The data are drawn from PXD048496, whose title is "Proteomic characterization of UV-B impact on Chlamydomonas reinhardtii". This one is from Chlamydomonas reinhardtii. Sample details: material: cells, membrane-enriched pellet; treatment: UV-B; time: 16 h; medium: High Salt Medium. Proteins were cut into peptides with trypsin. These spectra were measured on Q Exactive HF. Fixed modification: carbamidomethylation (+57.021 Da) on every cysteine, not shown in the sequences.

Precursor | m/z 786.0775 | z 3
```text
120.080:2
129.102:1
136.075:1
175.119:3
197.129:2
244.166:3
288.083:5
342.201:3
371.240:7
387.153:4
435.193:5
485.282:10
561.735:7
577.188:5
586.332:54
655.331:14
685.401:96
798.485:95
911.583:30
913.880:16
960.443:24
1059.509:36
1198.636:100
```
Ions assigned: 175.119 y1, 197.129 b2-H2O, 288.083 int(GDD), 342.201 int(DIL), 371.240 y3, 387.153 int(VGDD), 485.282 y4, 586.332 y5, 655.331 b6-NH3, 685.401 y6, 798.485 y7, 911.583 y8, 960.443 b8, 1059.509 b9, 1198.636 y11
Likeliest peptide: LTTENICQVVGDDILVTNPVR
Conf.: 0.99
Could also be: -
Modifications: only the fixed ones
Precursor error: +0.1 ppm
Intensity explained: 92%
Backbone bonds with an ion: 10 of 20
Neutral mass: 2355.211 Da